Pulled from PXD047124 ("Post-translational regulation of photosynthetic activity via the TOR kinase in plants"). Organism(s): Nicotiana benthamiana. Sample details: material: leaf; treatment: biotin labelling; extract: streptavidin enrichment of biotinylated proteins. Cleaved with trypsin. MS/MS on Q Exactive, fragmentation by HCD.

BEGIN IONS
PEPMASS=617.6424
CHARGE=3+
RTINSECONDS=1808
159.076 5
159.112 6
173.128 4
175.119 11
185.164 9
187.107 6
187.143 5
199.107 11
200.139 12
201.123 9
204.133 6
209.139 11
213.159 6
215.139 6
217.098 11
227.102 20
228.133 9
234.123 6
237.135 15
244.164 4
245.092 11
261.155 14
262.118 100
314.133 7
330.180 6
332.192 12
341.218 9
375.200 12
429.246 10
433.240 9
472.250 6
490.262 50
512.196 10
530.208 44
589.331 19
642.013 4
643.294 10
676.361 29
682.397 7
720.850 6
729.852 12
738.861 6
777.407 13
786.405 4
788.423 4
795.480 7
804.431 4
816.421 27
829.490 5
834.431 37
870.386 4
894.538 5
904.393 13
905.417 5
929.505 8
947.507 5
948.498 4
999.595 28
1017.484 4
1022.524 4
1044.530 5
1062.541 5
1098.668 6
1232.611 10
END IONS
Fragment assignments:
| m/z | ion |
|---|---|
| 159.076 | internal-GT |
| 187.107 | y2-NH3 |
| 199.107 | internal-PE-CO |
| 200.139 | internal-NI-CO |
| 204.133 | y2 |
| 227.102 | internal-PE |
| 228.133 | internal-NI |
| 234.123 | a2 |
| 245.092 | b2-NH3 |
| 261.155 | y3 |
| 262.118 | b2 |
| 314.133 | internal-PES |
| 332.192 | y4 |
| 375.200 | b3 |
| 433.240 | y5 |
| 472.250 | b4 |
| 490.262 | y6 |
| 530.208 | internal-PESTD |
| 589.331 | y7 |
| 643.294 | internal-PESTDI |
| 676.361 | y8 |
| 729.852 | y16-H2O^2 |
| 738.861 | y16^2 |
| 777.407 | y9 |
| 786.405 | y17-H2O^2 |
| 816.421 | y10-H2O |
| 834.431 | y10 |
| 904.393 | b8 |
| 929.505 | y11-H2O |
| 947.507 | y11 |
| 1017.484 | b9 |
| 1044.530 | y12-H2O |
| 1062.541 | y12 |
| 1232.611 | y14-H2O |
Candidate: FNIPESTDIGTSVGTAGGK
Estimated probability: 99%
Alternatives: none close
Elemental formula: C79H127N21O30 | Monoisotopic mass: 1849.9058 Da | Mass error: -0.2 ppm | Explained intensity: 71% | Bonds covered: 14 of 18 | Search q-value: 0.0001 | Source protein: Respiratory burst oxidase homolog (NbrbohB, Q84KK7)